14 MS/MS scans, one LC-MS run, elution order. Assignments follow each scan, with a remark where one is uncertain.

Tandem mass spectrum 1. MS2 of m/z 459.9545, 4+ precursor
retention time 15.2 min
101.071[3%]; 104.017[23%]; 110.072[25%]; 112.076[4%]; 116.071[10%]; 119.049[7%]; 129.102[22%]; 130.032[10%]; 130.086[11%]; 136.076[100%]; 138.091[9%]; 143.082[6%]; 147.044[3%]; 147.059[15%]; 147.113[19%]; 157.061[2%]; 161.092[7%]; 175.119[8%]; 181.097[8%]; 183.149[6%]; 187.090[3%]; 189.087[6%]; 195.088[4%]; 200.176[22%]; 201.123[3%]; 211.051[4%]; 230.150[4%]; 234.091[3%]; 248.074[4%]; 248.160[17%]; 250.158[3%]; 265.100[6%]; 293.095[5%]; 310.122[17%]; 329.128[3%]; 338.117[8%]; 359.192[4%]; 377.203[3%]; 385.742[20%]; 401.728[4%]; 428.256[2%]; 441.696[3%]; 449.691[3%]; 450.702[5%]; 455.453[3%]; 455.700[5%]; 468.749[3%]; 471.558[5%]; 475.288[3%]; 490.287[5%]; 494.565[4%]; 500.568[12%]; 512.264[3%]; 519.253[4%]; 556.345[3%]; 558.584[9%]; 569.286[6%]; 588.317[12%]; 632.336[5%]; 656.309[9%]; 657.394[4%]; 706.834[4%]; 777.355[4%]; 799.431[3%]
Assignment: YC[+71.0371]STC[+71.0371]NSHTAHLETK (0.90)
Taxon: Bacillus subtilis
Precursor neutral mass: 1835.789 Da
Fragment ions: imm. H (110.07), y2-NH3++ (116.07), y1-H2O (129.10), y1-NH3 (130.09), imm. Y (136.08), y1 (147.11), ST-CO internal (161.09), ST internal (189.09), y2-H2O (230.15), y2 (248.16), a2 (310.12), b2 (338.12), y3-H2O (359.19), y3 (377.20), parent-H2O++++ (455.45), parent-NH3++++ (455.70), y8++ (468.75), y12+++ (471.56), y4 (490.29), y13+++ (500.57), y9++ (512.26), y14+++ (558.58), y10++ (569.29), y11++ (656.31), y12++ (706.83), y7 (799.43)

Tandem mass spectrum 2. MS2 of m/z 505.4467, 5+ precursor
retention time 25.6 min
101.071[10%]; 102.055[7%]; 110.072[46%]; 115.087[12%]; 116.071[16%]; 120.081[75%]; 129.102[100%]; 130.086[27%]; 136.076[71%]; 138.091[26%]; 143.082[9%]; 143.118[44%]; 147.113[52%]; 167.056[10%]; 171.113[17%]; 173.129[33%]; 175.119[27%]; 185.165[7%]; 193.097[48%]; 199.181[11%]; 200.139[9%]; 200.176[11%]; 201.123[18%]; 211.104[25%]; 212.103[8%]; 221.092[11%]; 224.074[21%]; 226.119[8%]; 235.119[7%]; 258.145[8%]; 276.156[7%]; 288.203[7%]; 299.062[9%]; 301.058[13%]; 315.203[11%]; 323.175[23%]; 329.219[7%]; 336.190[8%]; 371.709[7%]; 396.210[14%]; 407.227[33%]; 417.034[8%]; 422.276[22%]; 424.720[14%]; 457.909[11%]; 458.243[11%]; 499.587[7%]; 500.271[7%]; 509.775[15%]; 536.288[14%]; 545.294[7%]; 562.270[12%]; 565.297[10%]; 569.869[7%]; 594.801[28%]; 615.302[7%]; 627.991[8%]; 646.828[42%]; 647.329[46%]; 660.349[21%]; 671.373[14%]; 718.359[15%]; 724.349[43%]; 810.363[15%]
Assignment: GLFTNEAGM[Oxidation]GSAPNAAATAHVSHPAK (0.60); or none of these (0.40)
Precursor neutral mass: 2522.197 Da
Fragment ions: imm. E (102.06), imm. H (110.07), imm. F (120.08), y1-H2O (129.10), y1-NH3 (130.09), a2 (143.12), y1 (147.11), b2 (171.11), y2-H2O (200.14), y2-NH3 (201.12), y3 (315.20), y14+++ (457.91), y14+++ iso1 (458.24), y10++ (509.78), y11-H2O++ (536.29), y11++ (545.29)

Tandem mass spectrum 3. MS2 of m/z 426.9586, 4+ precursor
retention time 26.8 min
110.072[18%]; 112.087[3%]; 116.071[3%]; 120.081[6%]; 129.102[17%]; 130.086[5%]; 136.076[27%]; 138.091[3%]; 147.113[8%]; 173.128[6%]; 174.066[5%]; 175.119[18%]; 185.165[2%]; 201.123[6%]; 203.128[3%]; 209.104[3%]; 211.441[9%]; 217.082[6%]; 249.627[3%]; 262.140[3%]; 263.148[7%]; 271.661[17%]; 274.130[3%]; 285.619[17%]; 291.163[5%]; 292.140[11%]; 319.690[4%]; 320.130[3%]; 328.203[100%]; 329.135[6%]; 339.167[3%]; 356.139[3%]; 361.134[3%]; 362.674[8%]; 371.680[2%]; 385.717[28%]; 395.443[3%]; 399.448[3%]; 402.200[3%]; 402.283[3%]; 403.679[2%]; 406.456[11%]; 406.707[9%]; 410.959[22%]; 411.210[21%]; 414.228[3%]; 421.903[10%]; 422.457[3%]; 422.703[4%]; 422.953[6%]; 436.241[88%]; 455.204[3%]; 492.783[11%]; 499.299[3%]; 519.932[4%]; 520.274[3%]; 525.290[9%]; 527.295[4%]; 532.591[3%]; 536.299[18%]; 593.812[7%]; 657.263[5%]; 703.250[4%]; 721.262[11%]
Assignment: M[Oxidation]AHYDSLTDLPNRR (0.99)
Precursor error: +0.2 ppm
Matched intensity: 75%
Backbone bonds with an ion: 10 of 13
Taxon: Bacillus subtilis
Precursor neutral mass: 1703.805 Da
Fragment ions: imm. H (110.07), imm. R-NH3 (112.09), imm. Y (136.08), SL-CO internal (173.13), y1 (175.12), SL internal (201.12), AH internal (209.10), TD internal (217.08), y4-NH3++ (263.15), y4++ (271.66), y7+++ (291.16), b3-CH4SO (292.14), y5-NH3++ (319.69), y5++ (328.20), b3 (356.14), b6++ (361.13), y6++ (385.72), parent-CH4SO++++ (410.96), parent-CH4SO++++ iso1 (411.21), parent-H2O++++ (422.46), parent-NH3++++ (422.70), parent-NH3++++ iso1 (422.95), y7++ (436.24), b4-CH4SO (455.20), y8++ (492.78), y13+++ (519.93), y4-NH3 (525.29), y9-H2O++ (527.30), y9++ (536.30), y10++ (593.81), b6-CH4SO (657.26), b6-H2O (703.25), b6 (721.26)

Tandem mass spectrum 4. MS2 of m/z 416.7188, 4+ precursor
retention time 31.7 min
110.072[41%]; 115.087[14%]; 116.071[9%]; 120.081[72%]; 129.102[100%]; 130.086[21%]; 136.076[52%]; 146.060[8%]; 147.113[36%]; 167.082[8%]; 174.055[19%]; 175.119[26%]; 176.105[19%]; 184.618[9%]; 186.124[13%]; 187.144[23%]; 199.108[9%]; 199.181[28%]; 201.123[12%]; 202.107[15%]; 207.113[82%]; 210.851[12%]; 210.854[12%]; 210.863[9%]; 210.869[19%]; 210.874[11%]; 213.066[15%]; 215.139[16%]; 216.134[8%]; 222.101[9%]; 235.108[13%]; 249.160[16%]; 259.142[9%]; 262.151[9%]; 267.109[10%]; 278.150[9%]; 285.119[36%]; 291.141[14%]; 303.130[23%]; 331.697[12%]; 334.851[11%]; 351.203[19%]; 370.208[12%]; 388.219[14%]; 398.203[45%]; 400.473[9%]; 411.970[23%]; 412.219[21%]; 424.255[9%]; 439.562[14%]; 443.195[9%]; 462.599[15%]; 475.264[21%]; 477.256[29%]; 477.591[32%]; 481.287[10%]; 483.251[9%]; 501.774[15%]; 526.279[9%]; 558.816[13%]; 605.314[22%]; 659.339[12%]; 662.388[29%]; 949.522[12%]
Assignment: SFLTEHPGHAEVLAR (0.90)
Precursor error: -1.0 ppm
Matched intensity: 29%
Backbone bonds with an ion: 5 of 14
Taxon: Bacillus subtilis
Precursor neutral mass: 1662.846 Da
Fragment ions: imm. H (110.07), imm. F (120.08), y1 (175.12), a2 (207.11), b2 (235.11), parent-H2O++++ (412.22), y12+++ (439.56), y9++ (475.26), y13+++ (477.26), y13+++ iso1 (477.59), y14+++ (526.28), y9 (949.52)

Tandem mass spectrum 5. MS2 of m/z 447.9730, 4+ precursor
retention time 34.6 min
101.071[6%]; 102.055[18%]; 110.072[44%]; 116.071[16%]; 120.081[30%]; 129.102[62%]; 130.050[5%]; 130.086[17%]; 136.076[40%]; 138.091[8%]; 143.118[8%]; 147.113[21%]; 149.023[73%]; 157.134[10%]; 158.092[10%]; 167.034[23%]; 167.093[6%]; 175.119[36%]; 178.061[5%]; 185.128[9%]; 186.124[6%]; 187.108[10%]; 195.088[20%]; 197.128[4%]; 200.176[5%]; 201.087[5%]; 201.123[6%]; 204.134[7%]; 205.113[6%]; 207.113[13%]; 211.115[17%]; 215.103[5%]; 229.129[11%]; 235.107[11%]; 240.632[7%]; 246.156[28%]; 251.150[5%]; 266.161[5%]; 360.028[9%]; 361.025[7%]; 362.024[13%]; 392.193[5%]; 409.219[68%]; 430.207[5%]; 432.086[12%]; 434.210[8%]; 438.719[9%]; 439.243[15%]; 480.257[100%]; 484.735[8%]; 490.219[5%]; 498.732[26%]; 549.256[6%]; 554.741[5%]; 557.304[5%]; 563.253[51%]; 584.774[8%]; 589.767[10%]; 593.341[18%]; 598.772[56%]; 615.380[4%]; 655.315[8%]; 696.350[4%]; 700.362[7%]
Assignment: KGEMHLNGEEALAYAR (0.99)
Precursor error: +0.2 ppm
Matched intensity: 57%
Backbone bonds with an ion: 10 of 15
Taxon: Bacillus subtilis
Precursor neutral mass: 1787.863 Da
Fragment ions: imm. E (102.06), imm. H (110.07), imm. Y (136.08), AL-CO internal (157.13), y1-NH3 (158.09), y1 (175.12), AL internal (185.13), b2 (186.12), EA internal (201.09), y3++ (205.11), AY-CO internal (207.11), y2-NH3 (229.13), AY internal (235.11), y4++ (240.63), y2 (246.16), HL internal (251.15), y3-NH3 (392.19), y3 (409.22), b8++ (434.21), y4 (480.26), b9-NH3++ (490.22), b9++ (498.73), b10-NH3++ (554.74), b10++ (563.25), b11-H2O++ (589.77), y5 (593.34), b11++ (598.77), b12++ (655.32), b6 (696.35)

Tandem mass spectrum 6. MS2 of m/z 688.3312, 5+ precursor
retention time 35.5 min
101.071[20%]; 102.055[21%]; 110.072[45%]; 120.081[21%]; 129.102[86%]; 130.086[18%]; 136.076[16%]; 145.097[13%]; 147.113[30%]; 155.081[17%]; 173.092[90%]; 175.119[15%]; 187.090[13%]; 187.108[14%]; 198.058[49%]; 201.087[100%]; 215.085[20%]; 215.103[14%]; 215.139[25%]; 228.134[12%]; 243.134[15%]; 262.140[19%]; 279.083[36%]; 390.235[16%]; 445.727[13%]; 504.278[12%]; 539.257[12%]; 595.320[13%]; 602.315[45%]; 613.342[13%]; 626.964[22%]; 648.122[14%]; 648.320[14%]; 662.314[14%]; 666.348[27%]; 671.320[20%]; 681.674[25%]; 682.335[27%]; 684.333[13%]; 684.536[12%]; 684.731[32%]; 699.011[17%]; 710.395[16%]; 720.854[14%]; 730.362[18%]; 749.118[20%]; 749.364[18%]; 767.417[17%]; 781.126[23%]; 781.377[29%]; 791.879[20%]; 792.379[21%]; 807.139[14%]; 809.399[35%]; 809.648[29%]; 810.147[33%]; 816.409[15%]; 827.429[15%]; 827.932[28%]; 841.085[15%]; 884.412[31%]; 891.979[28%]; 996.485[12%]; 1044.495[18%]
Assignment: unassigned
Precursor neutral mass: 3436.620 Da

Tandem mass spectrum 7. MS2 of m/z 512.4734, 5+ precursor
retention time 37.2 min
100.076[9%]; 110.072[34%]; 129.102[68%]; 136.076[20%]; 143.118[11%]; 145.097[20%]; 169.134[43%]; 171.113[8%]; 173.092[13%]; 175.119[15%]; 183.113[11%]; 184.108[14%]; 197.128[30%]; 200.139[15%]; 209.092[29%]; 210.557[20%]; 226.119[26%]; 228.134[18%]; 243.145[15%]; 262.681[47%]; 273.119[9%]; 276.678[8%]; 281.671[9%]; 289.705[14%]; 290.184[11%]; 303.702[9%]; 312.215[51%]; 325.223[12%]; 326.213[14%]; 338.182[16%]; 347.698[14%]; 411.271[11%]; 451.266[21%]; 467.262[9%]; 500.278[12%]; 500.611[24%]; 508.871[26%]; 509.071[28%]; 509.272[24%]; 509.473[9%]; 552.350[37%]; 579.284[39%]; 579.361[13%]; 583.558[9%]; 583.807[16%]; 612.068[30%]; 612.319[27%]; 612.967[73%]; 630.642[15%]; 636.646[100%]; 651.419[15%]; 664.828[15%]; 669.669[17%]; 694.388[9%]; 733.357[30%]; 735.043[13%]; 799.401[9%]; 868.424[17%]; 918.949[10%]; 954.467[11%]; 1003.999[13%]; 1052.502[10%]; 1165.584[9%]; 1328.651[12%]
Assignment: LNKPVVATGNVHYLNDEDKIYR (0.99)
Precursor error: +0.7 ppm
Matched intensity: 66%
Backbone bonds with an ion: 15 of 21
Taxon: Bacillus subtilis
Precursor neutral mass: 2557.331 Da
Fragment ions: imm. H (110.07), imm. Y (136.08), VA-CO internal (143.12), AT-CO internal (145.10), PV-CO internal (169.13), VA internal (171.11), AT internal (173.09), y1 (175.12), PV internal (197.13), a2 (200.14), b2 (228.13), NK internal (243.15), TGN internal (273.12), b5++ (276.68), y4-NH3++ (281.67), y4++ (290.18), KPV internal (325.22), b6++ (326.21), y2 (338.18), y5++ (347.70), y3 (451.27), parent-H2O^5 (508.87), parent-NH3^5 (509.07), parent-NH3^5 iso1 (509.27), parent-NH3^5 iso2 (509.47), b5 (552.35), y14+++ (579.28), y4 (579.36), y15+++ (612.97), y16+++ (636.65), b6 (651.42), y10++ (664.83), y17+++ (669.67), y5 (694.39), y11++ (733.36), y19+++ (735.04), y14++ (868.42), y15++ (918.95), y16++ (954.47), y17++ (1004.00), y8 (1052.50), y9 (1165.58), y10 (1328.65)

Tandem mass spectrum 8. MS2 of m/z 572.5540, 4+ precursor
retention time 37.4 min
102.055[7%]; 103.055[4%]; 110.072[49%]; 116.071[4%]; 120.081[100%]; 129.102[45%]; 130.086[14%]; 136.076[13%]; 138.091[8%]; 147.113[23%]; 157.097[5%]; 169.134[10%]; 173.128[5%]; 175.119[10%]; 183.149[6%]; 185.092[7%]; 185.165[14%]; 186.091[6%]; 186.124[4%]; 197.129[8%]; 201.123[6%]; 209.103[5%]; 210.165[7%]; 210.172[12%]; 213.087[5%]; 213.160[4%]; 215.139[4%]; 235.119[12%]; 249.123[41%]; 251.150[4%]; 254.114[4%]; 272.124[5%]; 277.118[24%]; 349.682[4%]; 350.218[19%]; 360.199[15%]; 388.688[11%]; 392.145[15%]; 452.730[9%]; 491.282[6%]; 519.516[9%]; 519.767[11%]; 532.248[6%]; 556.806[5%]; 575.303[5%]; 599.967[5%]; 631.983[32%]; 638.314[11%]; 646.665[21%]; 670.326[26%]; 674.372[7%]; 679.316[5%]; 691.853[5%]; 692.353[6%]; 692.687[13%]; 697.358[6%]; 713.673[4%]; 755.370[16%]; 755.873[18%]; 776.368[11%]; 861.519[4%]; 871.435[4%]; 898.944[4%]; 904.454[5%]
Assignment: VLHPVC[+71.0371]GKPM[+15.9949]VEHVVDEALK (0.90)
Taxon: Bacillus subtilis
Precursor neutral mass: 2286.187 Da
Fragment ions: imm. E (102.06), imm. H (110.07), y1-H2O (129.10), y1-NH3 (130.09), y1 (147.11), a2 (185.17), b2 (213.16), b3 (350.22), y18++++ (519.52), y18++++ iso1 (519.77), y5 (575.30), y17+++ (646.67), y6 (674.37), y12++ (691.85), y18+++ (692.35), y18+++ iso1 (692.69), y15++ (871.44)

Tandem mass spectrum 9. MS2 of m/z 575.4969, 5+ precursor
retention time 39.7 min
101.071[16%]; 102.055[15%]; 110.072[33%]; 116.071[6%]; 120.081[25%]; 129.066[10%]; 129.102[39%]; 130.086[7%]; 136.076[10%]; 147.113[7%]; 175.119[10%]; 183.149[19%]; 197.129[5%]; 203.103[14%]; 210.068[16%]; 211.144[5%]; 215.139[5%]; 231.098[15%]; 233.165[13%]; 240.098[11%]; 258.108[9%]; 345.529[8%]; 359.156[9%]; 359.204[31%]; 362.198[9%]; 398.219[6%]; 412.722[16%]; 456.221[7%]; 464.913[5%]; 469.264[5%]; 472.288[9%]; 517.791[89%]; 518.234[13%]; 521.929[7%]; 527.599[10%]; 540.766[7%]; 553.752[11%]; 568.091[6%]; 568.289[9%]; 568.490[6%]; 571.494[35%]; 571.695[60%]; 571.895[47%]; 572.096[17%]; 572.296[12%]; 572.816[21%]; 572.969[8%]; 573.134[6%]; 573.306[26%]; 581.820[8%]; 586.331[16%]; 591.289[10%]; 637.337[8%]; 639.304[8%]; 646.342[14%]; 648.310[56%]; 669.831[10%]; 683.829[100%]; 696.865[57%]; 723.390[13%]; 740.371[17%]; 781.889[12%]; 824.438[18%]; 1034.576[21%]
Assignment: LFHDKPSQETNALTEQPITHNLPSR (0.99)
Precursor error: +0.5 ppm
Matched intensity: 57%
Backbone bonds with an ion: 12 of 24
Taxon: Bacillus subtilis
Precursor neutral mass: 2872.448 Da
Fragment ions: imm. Q (101.07), imm. E (102.06), imm. H (110.07), imm. F (120.08), y1 (175.12), PI-CO internal (183.15), LT-H2O internal (197.13), ET-CO internal (203.10), PI internal (211.14), LT internal (215.14), ET internal (231.10), a2 (233.17), QE-H2O internal (240.10), QE internal (258.11), y9+++ (345.53), QET internal (359.16), y3 (359.20), y6++ (362.20), b3 (398.22), y7++ (412.72), y12+++ (464.91), y8++ (469.26), y4 (472.29), y9++ (517.79), parent-H2O^5 (571.90), parent-NH3^5 (572.10), parent-NH3^5 iso1 (572.30), y10-H2O++ (572.82), y10-NH3++ (573.31), y10++ (581.82), y5 (586.33), y11-H2O++ (637.34), y11++ (646.34), y12++ (696.87), y6 (723.39), y7 (824.44), y9 (1034.58)

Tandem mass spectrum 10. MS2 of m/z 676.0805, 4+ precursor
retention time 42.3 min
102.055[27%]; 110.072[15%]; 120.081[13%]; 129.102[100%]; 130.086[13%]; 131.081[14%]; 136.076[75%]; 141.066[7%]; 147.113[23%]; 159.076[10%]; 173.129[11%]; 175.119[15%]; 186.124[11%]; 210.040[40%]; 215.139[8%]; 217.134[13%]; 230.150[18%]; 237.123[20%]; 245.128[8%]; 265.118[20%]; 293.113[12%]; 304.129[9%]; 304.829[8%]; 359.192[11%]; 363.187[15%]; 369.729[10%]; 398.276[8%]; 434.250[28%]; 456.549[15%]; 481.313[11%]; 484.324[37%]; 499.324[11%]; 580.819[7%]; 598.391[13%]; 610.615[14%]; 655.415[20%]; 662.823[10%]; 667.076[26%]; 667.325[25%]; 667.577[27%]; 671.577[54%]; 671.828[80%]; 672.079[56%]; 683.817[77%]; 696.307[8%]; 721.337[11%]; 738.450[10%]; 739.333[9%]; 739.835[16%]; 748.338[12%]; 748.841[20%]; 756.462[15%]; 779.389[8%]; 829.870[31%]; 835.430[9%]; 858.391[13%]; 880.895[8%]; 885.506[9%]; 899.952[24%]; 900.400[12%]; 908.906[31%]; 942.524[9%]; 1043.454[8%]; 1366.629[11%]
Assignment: KGVLTVGTEGTYEPFTYHDKDTDK (0.99)
Precursor error: +0.4 ppm
Matched intensity: 76%
Backbone bonds with an ion: 15 of 23
Taxon: Bacillus subtilis
Precursor neutral mass: 2700.293 Da
Fragment ions: imm. E (102.06), imm. H (110.07), imm. F (120.08), y1-H2O (129.10), y1-NH3 (130.09), GT-CO internal (131.08), imm. Y (136.08), GT-H2O internal (141.07), y1 (147.11), GT internal (159.08), b2 (186.12), LT internal (215.14), PF-CO internal (217.13), TY-CO internal (237.12), PF internal (245.13), TY internal (265.12), YE internal (293.11), TVGT internal (359.19), y3 (363.19), b8-H2O++ (369.73), b4 (398.28), b9-H2O++ (434.25), b5-H2O (481.31), b5 (499.32), b6 (598.39), b7 (655.42), parent-H2O++++ (671.58), parent-NH3++++ (671.83), parent-NH3++++ iso1 (672.08), y11++ (683.82), y6 (721.34), b8-H2O (738.45), y12-H2O++ (739.33), y12-H2O++ iso1 (739.84), y12++ (748.34), y12++ iso1 (748.84), b8 (756.46), y13++ (829.87), y7 (858.39), b9 (885.51), y15-NH3++ (900.40), y15++ (908.91), b10 (942.52), y18-H2O++ (1043.45), y11 (1366.63)

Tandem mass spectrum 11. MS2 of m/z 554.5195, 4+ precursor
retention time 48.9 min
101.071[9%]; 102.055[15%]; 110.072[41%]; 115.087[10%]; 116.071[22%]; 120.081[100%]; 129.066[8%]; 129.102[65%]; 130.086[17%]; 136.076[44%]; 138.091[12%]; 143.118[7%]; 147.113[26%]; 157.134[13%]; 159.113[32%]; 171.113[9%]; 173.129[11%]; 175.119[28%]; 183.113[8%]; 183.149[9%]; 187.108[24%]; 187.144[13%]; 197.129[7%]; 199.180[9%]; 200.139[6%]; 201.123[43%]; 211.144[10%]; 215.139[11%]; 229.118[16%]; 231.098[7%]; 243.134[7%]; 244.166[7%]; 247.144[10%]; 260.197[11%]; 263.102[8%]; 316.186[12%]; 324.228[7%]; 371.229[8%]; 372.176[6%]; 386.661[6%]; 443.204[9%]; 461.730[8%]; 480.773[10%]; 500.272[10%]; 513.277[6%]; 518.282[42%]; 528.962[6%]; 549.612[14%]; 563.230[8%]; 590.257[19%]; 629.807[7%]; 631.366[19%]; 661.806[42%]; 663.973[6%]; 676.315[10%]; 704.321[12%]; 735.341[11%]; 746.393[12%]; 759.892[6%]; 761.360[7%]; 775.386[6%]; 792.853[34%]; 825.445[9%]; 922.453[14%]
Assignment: KYEM[Oxidation]ESARPVDFDIEELK (0.90)
Precursor error: -1.2 ppm
Matched intensity: 46%
Backbone bonds with an ion: 7 of 17
Taxon: Bacillus subtilis
Precursor neutral mass: 2214.049 Da
Fragment ions: imm. E (102.06), imm. F (120.08), y1-H2O (129.10), y1-NH3 (130.09), imm. Y (136.08), y1 (147.11), y2 (260.20), y5++ (316.19), y3-H2O (371.23), IEE internal (372.18), y4-H2O (500.27), y4 (518.28), y5 (631.37), b11++ (661.81), b12++ (735.34), y6 (746.39), y13++ (759.89), b13++ (792.85)

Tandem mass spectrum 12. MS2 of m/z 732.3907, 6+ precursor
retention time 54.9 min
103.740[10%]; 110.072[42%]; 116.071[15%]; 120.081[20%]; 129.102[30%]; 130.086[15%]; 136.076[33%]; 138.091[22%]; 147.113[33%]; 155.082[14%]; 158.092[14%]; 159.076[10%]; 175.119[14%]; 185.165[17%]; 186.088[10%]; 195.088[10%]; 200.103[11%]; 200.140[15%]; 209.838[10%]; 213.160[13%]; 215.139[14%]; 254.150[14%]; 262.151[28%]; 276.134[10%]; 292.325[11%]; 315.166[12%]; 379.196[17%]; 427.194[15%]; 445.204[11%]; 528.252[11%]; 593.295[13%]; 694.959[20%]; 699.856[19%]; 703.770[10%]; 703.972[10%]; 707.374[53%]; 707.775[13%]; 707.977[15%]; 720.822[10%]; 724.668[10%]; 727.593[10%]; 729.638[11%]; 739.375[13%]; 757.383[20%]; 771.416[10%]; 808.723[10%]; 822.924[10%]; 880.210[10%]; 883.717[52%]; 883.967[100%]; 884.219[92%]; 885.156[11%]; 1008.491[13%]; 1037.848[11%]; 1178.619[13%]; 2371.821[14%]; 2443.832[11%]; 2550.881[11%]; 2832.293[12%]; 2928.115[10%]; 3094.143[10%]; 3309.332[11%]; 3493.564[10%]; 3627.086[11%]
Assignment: unassigned
Precursor neutral mass: 4388.301 Da

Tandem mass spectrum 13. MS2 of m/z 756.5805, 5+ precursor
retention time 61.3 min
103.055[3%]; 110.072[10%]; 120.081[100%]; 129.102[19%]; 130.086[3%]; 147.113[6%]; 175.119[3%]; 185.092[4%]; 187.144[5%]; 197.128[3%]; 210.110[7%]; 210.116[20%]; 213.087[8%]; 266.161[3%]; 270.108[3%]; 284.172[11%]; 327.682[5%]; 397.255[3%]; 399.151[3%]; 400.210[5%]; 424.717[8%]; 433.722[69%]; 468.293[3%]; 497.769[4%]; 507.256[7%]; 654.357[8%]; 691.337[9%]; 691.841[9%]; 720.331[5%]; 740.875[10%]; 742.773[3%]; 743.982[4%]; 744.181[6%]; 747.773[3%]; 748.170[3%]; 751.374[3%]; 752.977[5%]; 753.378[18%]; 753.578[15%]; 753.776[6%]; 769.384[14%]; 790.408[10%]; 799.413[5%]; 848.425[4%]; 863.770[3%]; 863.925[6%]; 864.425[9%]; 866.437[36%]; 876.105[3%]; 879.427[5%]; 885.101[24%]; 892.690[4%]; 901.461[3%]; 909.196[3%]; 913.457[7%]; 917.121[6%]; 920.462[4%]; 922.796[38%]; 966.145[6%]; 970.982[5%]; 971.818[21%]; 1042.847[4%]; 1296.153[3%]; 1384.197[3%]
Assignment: KLTENDLNSTHQVVM[Oxidation]INEAVRDELFPDGEALHK (0.90)
Precursor error: +0.8 ppm
Matched intensity: 74%
Backbone bonds with an ion: 15 of 32
Taxon: Bacillus subtilis
Precursor neutral mass: 3777.866 Da
Fragment ions: imm. H (110.07), imm. F (120.08), y1-H2O (129.10), y1-NH3 (130.09), y1 (147.11), PD-CO internal (185.09), PD internal (213.09), y2-H2O (266.16), PDG internal (270.11), y2 (284.17), y6++ (327.68), y3 (397.26), PDGE internal (399.15), y8-H2O++ (424.72), y8++ (433.72), y4 (468.29), y9++ (507.26), y6 (654.36), b12++ (691.34), b12++ iso1 (691.84), b13++ (740.88), y7-H2O (751.37), parent-H2O^5 (752.98), y7 (769.38), b14++ (790.41), y8-H2O (848.43), b15++ (863.93), b15++ iso1 (864.43), y8 (866.44), b23+++ (885.10), y16++ (913.46), b16++ (920.46), b24+++ (922.80), b25+++ (971.82)

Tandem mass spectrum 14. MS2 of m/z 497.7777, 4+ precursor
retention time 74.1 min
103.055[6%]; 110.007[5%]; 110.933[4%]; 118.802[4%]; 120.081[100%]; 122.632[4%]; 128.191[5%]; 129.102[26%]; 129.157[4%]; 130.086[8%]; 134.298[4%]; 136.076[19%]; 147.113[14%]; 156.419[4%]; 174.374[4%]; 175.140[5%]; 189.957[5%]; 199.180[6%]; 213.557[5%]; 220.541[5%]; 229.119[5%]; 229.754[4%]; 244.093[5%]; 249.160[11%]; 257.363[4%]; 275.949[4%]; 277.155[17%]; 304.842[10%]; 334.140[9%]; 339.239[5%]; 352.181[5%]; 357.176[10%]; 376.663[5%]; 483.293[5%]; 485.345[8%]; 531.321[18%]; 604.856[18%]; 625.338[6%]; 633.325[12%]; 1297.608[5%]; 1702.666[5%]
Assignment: YLIQDFFGEVYKPLKK (0.90)
Precursor error: -0.1 ppm
Matched intensity: 70%
Backbone bonds with an ion: 6 of 15
Taxon: Bacillus subtilis
Precursor neutral mass: 1987.082 Da
Fragment ions: imm. F (120.08), y1-H2O (129.10), y1-NH3 (130.09), imm. Y (136.08), y1 (147.11), EV internal (229.12), QD internal (244.09), a2 (249.16), b2 (277.16), FGE internal (334.14), KPL internal (339.24), IQD internal (357.18), y4 (485.35), y9++ (531.32), y10++ (604.86), b5 (633.33)

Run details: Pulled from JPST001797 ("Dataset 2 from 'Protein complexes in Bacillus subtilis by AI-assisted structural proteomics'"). The sample material stems from Bacillus subtilis subsp. subtilis str. 168. Cleavage enzyme: trypsin. The data come from Q Exactive HF.